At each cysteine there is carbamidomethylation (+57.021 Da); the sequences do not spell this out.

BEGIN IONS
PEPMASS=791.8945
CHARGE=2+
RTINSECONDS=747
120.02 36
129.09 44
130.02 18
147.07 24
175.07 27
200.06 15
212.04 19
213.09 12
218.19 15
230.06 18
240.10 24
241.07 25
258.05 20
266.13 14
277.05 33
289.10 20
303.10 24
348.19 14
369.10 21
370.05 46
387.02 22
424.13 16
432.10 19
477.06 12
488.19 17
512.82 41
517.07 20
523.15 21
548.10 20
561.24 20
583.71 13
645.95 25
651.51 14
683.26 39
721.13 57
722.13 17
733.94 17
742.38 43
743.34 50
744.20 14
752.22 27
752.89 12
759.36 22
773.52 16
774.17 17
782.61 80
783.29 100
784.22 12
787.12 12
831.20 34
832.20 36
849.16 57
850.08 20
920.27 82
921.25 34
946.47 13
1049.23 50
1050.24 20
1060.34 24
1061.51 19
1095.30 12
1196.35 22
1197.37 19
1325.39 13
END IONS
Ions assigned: {"y1 +K": 147.07, "y2 +A": 218.19, "y3 +A": 289.10, "y5 +AQ": 488.19, "y9": 831.20, "y10 +N[+0.9840]": 946.47, "y11 +N": 1060.34, "y16²⁺": 743.34, "b3 +PPA": 266.13, "b5 +SA": 424.13, "b6 +V": 523.15, "b8 +NN[+0.9840]": 752.22, "b12": 1095.30, "y1-H2O": 129.09, "y2-H2O": 200.06, "precursor-H2O²⁺": 782.61, "y11 13C": 1061.51}
Likeliest peptide: PPASAVNN[+0.9840]SNAAAQAAK
Estimated confidence: good
Other candidates: PPASAVN[+0.9840]NSNAAAQAAK - speculative; PPASAVNNSN[+0.9840]AAAQAAK - speculative
Same sequence; the site is what is uncertain.
PTMs: deamidation on N8; Precursor error: -0.2 ppm; Backbone bonds with an ion: 10 of 16; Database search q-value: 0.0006; Protein: LD41464p (Dmel\CG17002, Q7JQT8); Position in protein: 2-18

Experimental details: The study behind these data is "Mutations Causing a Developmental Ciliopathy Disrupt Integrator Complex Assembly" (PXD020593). Organisms in this study: Drosophila melanogaster and Homo sapiens. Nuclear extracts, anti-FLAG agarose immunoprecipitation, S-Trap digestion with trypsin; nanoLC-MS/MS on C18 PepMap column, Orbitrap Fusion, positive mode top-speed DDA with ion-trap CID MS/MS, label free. The sample: strain: S2. Proteolytic enzyme: trypsin. Measured on Orbitrap Fusion. Fragments were measured at unit resolution, so match them within 0.5 m/z.